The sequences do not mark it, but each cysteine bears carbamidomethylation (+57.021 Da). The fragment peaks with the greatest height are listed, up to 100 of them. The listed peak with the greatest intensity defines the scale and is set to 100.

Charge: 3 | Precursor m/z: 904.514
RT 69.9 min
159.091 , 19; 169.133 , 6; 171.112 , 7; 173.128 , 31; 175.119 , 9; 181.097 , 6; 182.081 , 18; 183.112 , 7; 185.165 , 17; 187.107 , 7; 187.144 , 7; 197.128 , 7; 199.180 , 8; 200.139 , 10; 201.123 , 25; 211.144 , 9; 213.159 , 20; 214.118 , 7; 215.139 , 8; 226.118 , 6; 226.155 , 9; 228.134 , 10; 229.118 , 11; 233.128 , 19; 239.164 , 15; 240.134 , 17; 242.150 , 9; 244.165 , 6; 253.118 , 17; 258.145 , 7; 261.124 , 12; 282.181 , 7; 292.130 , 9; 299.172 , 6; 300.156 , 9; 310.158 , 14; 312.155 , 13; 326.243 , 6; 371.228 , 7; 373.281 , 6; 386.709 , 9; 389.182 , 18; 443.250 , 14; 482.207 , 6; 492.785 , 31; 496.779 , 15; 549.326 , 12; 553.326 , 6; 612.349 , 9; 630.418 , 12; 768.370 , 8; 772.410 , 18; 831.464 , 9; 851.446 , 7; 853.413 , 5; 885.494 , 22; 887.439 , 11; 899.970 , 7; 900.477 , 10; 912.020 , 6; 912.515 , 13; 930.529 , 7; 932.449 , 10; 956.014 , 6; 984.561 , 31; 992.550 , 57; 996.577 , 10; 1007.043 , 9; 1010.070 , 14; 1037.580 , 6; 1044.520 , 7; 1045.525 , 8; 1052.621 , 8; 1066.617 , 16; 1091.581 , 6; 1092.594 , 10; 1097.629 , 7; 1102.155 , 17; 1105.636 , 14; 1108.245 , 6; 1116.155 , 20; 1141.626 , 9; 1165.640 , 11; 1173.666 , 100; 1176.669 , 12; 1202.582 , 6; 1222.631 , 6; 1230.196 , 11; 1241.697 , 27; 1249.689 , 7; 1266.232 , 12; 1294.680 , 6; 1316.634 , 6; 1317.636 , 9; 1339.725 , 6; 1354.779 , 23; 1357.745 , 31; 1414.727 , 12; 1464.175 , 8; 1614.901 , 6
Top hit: NYRPQILVLSGLPNTRPVLVDLAY
Confidence: near certain
Lower-ranked matches: none
Modified residues: none
Formula: C125H203N33O34
Calculated monoisotopic mass: 2710.5170 Da
Bonds covered: 13 of 23
From protein: Sodium chloride cotransporter 69, isoform E (Ncc69, M9PI37)
Residues: 709-732
Peptide ends: one end was not made by the enzyme
Marked peaks: 182.081 (y1); 240.134 (int. LSG-H2O); 253.118 (y2); 258.145 (int. LSG); 300.156 (int. DLA); 326.243 (int. ILV); 371.228 (int. LSGL); 386.709 (b6++); 443.250 (b7++); 492.785 (b8++); 549.326 (b9++); 612.349 (b11-H2O++); 772.410 (b6); 885.494 (b7); 912.020 (b16++); 984.561 (b8); 1010.070 (b18++); 1066.617 (b19++); 1116.155 (b20++); 1173.666 (b21++); 1241.697 (b11); 1339.725 (y12-H2O); 1354.779 (b12); 1357.745 (y12)

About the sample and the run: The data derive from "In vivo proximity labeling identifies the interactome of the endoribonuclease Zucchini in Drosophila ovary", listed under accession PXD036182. The sample was obtained from Drosophila melanogaster. Proteins were subjected to digestion with trypsin. Mass spectrometer: Orbitrap Eclipse. Fragmentation method: HCD.